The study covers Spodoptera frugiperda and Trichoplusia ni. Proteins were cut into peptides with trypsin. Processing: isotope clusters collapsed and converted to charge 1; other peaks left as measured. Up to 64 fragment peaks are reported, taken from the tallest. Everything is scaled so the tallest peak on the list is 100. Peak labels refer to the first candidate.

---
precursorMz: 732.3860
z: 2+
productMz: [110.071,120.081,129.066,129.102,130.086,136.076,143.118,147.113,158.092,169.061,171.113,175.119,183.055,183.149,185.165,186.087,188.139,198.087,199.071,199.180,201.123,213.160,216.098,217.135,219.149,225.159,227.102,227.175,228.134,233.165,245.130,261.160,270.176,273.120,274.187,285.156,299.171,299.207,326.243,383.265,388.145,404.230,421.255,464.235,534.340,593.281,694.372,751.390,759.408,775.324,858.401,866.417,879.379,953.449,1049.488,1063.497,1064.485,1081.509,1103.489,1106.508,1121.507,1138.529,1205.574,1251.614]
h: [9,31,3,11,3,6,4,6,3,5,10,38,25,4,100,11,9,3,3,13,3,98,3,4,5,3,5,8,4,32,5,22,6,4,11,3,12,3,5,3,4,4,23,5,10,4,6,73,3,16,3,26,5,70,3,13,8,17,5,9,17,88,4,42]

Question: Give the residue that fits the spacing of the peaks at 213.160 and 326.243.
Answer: A difference of 113.083 is observed; it matches leucine or isoleucine (L/I), residue mass 113.084.

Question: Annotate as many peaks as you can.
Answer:
175.119 → y1 +R
274.187 → y2 +V
421.255 → y3 +F
534.340 → y4 +I
694.372 → y5 +C[Carbamidomethyl]
751.390 → y6 +G
866.417 → y7 +D
953.449 → y8 +S
1081.509 → y9 +Q
1138.529 → y10 +G
1251.614 → y11 +L
213.160 → b2 +VL
326.243 → b3 +L
383.265 → b4 +G
158.092 → y1-NH3
404.230 → y3-NH3
1063.497 → y9-H2O
1064.485 → y9-NH3
1121.507 → y10-NH3
185.165 → a2
143.118 → internal LG-CO
171.113 → internal LG
186.087 → internal GQ
198.087 → internal QS-H2O
199.180 → internal LL-CO
216.098 → internal QS
227.175 → internal LL
233.165 → internal IF-CO
261.160 → internal IF
273.120 → internal GQS
299.171 → internal LGQ
388.145 → internal GQSD
120.081 → imm F

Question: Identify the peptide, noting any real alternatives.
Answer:
1. VLLGQSDGC[Carbamidomethyl]IFVR | firm

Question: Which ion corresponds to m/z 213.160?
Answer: Peak at m/z 213.160, assigned b2: the first 2 residues (VL), charge 1+.

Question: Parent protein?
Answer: Sterol regulatory element-binding protein cleavage-activating protein (LOC118266704, A0A9R0D0M5, Spodoptera frugiperda), residues 1351 to 1363 (not unique: other genes encoding it, 2).

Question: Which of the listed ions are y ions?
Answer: y1, y2, y3, y4, y5, y6, y7, y8, y9, y10 and y11.